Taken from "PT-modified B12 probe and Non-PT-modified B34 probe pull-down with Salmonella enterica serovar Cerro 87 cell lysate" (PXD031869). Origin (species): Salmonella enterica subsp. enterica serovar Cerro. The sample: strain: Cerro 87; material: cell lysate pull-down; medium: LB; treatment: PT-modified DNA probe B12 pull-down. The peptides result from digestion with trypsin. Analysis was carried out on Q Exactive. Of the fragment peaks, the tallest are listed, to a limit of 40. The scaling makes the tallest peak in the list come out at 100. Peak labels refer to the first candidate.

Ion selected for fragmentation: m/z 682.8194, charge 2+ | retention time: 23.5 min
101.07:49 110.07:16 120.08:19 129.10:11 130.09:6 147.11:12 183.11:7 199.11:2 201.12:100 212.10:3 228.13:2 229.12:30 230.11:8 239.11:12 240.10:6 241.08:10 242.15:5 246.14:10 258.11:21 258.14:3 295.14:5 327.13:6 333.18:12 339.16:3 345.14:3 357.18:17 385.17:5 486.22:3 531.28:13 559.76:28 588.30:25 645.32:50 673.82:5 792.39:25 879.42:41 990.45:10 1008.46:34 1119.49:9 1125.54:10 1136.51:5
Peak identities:
101.07: Q immonium
120.08: F immonium
129.10: y1-18
130.09: y1-17
147.11: y1
199.11: internal PT
201.12: a2
212.10: internal GGP
229.12: b2
230.11: internal QE-28
240.10: internal QE-18
242.15: internal LQ
258.11: internal QE
258.14: y2-18
327.13: internal QES-18
333.18: y3
339.16: b3-18
345.14: internal QES
357.18: b3
385.17: internal PTGE
486.22: b4
531.28: y5
559.76: y11-18^2
588.30: y6
645.32: y7
792.39: y8
879.42: y9
990.45: y10-18
1008.46: y10
1119.49: y11-17
Candidates:
1. DLQESFGGPTGEK, probability 0.99
Elemental formula: C58H89N15O23
Matched intensity: 87%
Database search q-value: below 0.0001
Order not shown by the fragments: D1-L2, P9-T10, G11-E12